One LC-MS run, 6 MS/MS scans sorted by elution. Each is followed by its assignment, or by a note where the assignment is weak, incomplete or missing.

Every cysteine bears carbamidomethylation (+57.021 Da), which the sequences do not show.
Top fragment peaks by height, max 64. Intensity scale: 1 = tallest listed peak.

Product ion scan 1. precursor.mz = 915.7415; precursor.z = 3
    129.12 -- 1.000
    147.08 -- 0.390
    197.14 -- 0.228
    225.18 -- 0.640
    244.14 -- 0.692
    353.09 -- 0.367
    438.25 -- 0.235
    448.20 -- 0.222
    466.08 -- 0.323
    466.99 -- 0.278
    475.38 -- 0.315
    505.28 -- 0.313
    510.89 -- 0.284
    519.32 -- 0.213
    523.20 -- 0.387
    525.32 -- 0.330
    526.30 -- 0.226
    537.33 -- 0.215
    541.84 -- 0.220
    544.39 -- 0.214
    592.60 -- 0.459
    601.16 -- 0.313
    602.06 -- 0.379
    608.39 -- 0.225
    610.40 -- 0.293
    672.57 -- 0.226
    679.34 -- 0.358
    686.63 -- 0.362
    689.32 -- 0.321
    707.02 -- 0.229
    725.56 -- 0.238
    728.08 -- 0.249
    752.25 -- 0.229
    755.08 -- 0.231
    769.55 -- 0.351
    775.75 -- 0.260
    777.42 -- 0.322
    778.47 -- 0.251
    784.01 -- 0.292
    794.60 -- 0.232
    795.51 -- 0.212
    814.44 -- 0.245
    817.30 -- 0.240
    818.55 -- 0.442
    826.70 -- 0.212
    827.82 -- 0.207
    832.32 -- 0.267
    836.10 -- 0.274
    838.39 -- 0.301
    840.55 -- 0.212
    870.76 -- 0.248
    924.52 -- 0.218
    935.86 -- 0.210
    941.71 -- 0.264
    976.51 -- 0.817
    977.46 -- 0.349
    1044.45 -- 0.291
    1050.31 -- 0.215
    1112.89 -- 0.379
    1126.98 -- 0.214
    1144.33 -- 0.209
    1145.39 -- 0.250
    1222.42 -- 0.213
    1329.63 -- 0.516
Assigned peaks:
- 129.12: y1-H2O
- 976.51: y10
- 244.14: y2
- 225.18: b2
- 1329.63: y13
- 147.08: y1
- 353.09: b3
- 679.34: y7
- 977.46: y10 isotope
- 689.32: b19+++
- 475.38: b9++
- 505.28: y5
- 836.10: b16-H3PO4++
- 438.25: a4
- 752.25: b14++ or b15-H3PO4++
- 197.14: a2
- 448.20: b4-H2O
- 924.52: b17-H2O++
- 537.33: b5
- 519.32: b5-H2O
Potential peptides:
  HSQLASTSHTTS(+79.97)PSVS(+79.97)PSISSSSSPK isolated at M+1, probability 70%
  HSQLASTSHTT(+79.97)SPSVS(+79.97)PSISSSSSPK isolated at M+1, probability 10%
  HSQLASTSHTTSPS(+79.97)VS(+79.97)PSISSSSSPK isolated at M+1, probability 5%
  another sequence or form, probability 15%

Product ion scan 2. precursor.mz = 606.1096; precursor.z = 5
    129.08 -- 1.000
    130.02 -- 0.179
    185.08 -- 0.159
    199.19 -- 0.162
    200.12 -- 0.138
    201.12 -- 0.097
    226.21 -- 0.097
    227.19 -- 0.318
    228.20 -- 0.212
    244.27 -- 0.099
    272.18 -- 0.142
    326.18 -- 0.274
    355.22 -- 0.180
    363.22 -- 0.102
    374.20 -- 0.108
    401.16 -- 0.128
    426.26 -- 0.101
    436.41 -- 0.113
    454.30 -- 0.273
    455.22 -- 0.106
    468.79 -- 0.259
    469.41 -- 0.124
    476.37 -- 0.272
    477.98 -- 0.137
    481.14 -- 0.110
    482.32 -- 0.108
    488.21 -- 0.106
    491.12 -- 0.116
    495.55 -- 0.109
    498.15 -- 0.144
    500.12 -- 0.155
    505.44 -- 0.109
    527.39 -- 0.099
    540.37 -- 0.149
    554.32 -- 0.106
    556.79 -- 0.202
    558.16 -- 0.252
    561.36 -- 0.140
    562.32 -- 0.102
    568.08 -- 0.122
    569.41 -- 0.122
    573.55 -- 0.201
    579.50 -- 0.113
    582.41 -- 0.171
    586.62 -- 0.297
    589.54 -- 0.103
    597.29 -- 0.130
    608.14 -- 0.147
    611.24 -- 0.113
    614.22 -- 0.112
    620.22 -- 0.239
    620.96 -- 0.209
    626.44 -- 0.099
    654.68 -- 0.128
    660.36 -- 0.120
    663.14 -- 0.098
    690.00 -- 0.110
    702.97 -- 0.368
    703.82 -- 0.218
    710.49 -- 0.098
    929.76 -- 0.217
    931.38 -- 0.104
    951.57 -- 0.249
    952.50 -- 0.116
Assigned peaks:
- 129.08: y1-H2O
- 702.97: y12++
- 586.62: parent-H3PO4^5
- 951.57: y8
- 929.76: y16++
- 185.08: b2-H2O
- 500.12: b5-H3PO4
- 272.18: b3-H3PO4
- 401.16: b4-H3PO4
- 952.50: y8 isotope
- 481.14: b4-H2O
- 374.20: y3
Potential peptides:
  SDS(+79.97)EVNQEAKPEVKPEVKPETHINLK isolated at M+1, probability 50%
  S(+79.97)DSEVNQEAKPEVKPEVKPETHINLK isolated at M+1, probability 50%

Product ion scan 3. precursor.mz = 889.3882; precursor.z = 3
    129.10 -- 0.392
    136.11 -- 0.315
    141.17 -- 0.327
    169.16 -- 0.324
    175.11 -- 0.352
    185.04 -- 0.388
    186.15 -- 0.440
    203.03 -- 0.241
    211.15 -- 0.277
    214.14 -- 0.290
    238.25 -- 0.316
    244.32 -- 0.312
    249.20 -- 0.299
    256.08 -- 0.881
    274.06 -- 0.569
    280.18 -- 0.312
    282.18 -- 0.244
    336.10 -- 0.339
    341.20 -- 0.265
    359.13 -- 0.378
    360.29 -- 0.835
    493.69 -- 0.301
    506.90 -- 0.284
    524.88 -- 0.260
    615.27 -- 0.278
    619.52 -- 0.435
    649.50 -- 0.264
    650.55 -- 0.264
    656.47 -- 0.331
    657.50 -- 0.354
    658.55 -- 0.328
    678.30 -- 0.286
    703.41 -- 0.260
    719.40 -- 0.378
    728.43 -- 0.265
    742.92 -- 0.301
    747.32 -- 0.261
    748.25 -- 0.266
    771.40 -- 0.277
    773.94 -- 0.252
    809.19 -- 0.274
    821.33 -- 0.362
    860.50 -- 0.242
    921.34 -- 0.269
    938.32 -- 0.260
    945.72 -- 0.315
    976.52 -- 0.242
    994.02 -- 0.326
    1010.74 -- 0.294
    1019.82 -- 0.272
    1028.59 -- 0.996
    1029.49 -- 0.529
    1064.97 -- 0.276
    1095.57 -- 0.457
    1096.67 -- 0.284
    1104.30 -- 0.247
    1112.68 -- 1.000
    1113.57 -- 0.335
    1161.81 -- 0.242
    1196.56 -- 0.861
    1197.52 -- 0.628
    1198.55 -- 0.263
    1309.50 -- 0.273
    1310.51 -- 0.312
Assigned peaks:
- 1112.68: y22-H3PO4++ or y21++
- 1028.59: y20-H3PO4++
- 1196.56: y12
- 360.29: y3
- 1197.52: y12 isotope
- 274.06: b3
- 1095.57: y11
- 619.52: y6
- 657.50: y18+++
- 175.11: y1 or a2
- 238.25: y4++
- 1309.50: y13
- 921.34: y9
- 1161.81: y22++
- 976.52: y18-H2O++
- 203.03: b2
Potential peptides:
  N(+0.98)SAAPASPLS(+79.97)NEHITSSTNSGSDANR, probability 90%

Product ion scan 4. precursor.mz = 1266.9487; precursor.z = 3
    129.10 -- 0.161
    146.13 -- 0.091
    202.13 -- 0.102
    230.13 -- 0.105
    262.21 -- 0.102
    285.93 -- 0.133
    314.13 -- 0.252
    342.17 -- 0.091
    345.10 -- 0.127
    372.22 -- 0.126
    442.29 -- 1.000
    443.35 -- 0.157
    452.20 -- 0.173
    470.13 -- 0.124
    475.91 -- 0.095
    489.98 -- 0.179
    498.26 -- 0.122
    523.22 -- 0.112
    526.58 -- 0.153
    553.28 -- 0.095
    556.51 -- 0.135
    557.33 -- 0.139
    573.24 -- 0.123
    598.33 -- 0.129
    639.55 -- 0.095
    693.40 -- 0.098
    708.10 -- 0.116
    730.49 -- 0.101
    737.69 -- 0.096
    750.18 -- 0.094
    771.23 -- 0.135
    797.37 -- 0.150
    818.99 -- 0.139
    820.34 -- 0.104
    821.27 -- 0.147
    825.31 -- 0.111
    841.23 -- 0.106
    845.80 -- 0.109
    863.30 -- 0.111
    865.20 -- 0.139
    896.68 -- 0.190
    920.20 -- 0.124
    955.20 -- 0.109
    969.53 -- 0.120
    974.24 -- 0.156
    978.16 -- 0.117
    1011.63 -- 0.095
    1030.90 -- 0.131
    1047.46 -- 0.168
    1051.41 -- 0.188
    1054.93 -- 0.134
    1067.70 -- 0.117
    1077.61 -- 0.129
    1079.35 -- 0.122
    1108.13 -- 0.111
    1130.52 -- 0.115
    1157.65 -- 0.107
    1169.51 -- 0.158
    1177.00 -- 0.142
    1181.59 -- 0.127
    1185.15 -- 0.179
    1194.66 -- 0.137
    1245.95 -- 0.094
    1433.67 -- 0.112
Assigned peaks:
- 442.29: y4
- 896.68: y8
- 1185.15: b23-H3PO4++
- 129.10: y1-H2O
- 443.35: y4 isotope
- 797.37: y7 or a7
- 556.51: y5
- 598.33: b5
- 345.10: y3
- 1130.52: y10
- 825.31: b7
- 230.13: b2
- 202.13: a2
Potential peptides:
  KTS(+79.97)NSNLNSHLASTPTTSTNQTTSNSFVLQNPPTK isolated at M+1, probability 30%
  KTSNS(+79.97)NLNSHLASTPTTSTNQTTSNSFVLQNPPTK isolated at M+1, probability 20%
  KT(+79.97)SNSNLNSHLASTPTTSTNQTTSNSFVLQNPPTK isolated at M+1, probability 10%
  KTS(+79.97)NSNLNSHLASTPTTSTNQTTSN(+0.98)SFVLQNPPTK, probability 5%
  another sequence or form, probability 35%

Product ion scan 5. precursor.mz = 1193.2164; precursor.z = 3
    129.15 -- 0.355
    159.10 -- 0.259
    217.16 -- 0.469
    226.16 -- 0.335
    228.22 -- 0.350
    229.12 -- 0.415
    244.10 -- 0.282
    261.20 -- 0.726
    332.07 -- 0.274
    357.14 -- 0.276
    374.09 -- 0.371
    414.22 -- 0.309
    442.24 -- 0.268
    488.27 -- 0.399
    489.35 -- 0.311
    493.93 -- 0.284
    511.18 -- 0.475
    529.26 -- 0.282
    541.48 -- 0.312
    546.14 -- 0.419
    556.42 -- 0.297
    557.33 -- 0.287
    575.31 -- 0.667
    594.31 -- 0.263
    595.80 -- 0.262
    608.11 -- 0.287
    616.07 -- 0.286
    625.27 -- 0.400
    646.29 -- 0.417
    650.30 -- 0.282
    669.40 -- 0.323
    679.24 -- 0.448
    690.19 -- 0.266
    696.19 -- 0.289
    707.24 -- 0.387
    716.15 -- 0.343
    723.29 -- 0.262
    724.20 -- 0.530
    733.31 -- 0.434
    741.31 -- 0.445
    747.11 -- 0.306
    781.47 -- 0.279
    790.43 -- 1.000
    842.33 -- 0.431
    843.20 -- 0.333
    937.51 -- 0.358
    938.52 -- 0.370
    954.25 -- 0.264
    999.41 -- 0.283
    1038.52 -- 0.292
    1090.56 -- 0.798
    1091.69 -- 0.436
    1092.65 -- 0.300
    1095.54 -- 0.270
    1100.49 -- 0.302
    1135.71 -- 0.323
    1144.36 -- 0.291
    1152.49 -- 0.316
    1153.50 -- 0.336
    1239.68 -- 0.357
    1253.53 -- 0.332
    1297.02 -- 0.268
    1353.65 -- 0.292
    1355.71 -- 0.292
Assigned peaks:
- 790.43: y8
- 261.20: y2
- 575.31: y5
- 511.18: b5-NH3
- 741.31: b7
- 733.31: y7
- 646.29: y6
- 625.27: b6-NH3
- 488.27: y4
- 374.09: y3
- 937.51: y9
- 1239.68: y13
- 129.15: y1-H2O
- 1152.49: y12
- 414.22: b4
- 1038.52: y10
- 1353.65: y15
- 244.10: y2-NH3
- 357.14: y3-NH3
- 1095.54: y11
- 595.80: b12++
- 723.29: b7-H2O
Potential peptides:
  ANNNNNVGSSAFGTTNNQSPFSGGSGGTFGSASNLNK isolated at M+1, probability 90%

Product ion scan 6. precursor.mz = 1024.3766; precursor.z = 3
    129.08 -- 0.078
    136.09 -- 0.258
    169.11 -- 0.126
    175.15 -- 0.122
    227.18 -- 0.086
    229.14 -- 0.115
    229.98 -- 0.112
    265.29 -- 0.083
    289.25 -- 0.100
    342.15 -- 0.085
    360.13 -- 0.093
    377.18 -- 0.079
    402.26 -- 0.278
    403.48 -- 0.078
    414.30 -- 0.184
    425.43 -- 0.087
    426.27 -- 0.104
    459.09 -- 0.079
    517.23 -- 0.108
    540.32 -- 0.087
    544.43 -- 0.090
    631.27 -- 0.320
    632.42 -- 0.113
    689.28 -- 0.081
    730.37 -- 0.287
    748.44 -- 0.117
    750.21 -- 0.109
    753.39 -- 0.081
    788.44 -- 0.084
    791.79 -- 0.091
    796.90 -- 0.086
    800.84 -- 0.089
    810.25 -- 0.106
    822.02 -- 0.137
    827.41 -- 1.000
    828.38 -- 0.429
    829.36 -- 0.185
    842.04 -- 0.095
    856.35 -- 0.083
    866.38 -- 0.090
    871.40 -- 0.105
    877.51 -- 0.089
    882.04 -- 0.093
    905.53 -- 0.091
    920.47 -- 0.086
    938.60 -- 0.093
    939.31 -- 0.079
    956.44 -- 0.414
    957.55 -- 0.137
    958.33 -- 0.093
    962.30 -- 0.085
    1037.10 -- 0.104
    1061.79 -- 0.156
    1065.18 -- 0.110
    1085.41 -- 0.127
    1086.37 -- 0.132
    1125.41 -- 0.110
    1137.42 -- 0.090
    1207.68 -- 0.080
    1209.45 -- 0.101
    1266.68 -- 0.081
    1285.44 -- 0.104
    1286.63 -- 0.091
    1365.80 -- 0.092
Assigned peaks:
- 827.41: y7
- 828.38: y7 isotope
- 956.44: y8
- 631.27: y5
- 730.37: y6
- 402.26: y3
- 136.09: Y immonium
- 414.30: y7++
- 957.55: y8 isotope
- 1086.37: b9
- 175.15: y1
- 229.14: b2
- 632.42: y5 isotope
- 517.23: y4
- 1285.44: y11
- 289.25: y2
- 1286.63: y11 isotope
- 689.28: b6
- 459.09: b4
- 939.31: y8-NH3
Potential peptides:
  NNDDDDDDS(+79.97)YDEYEDDVEPVNDLNR isolated at M+1, probability 50%
  NNDDDDDDSYDEY(+79.97)EDDVEPVNDLNR isolated at M+1, probability 35%
  NNDDDDDDSY(+79.97)DEYEDDVEPVNDLNR isolated at M+1, probability 15%

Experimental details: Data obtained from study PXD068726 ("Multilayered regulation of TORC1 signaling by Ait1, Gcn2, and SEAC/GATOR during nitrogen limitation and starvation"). The sample was sourced from Saccharomyces cerevisiae. The study examines how the TORC1 regulators Ait1, Gcn2 and SEAC/GATOR tune TORC1 signalling in budding yeast as cells shift from glutamine to proline medium and then to complete nitrogen starvation. Phosphoproteomics, with total protein measured from the enrichment flow-through, is compared across mutant strains and nitrogen conditions. Cleaved with trypsin. MS used: Orbitrap Fusion Lumos. Fragment tolerance: 0.5 m/z.